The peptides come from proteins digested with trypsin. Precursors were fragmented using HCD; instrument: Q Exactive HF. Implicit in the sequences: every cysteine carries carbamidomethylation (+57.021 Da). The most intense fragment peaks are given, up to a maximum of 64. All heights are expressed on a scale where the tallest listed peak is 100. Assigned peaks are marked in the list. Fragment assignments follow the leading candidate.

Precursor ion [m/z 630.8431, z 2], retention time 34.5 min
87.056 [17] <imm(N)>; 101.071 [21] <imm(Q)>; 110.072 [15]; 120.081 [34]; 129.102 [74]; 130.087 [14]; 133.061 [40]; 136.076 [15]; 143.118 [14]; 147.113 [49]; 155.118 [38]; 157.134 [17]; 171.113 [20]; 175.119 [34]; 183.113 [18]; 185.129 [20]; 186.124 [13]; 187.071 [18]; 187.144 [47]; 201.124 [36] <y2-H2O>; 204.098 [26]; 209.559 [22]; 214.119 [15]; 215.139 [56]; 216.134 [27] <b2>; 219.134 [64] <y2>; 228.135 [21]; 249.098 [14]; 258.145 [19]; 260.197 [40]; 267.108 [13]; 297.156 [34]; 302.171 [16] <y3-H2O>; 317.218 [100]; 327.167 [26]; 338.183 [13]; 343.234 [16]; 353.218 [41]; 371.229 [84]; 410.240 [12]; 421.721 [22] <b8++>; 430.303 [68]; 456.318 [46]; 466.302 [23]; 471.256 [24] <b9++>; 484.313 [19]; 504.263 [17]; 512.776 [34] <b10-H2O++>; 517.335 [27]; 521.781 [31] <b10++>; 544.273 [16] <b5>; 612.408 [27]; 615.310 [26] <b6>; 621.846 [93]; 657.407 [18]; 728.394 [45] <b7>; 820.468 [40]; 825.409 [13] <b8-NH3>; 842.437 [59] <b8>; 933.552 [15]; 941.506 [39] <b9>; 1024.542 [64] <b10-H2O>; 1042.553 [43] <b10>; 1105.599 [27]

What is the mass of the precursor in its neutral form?
Computed: 1259.672 Da. Method: (m/z − 1.00728) × 2.

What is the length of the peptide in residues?
A total of 12 residues.

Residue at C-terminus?
S, that is, serine.

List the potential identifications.
SKAEQALNVTLS
Confidence in the match: 0.99
Could also be: -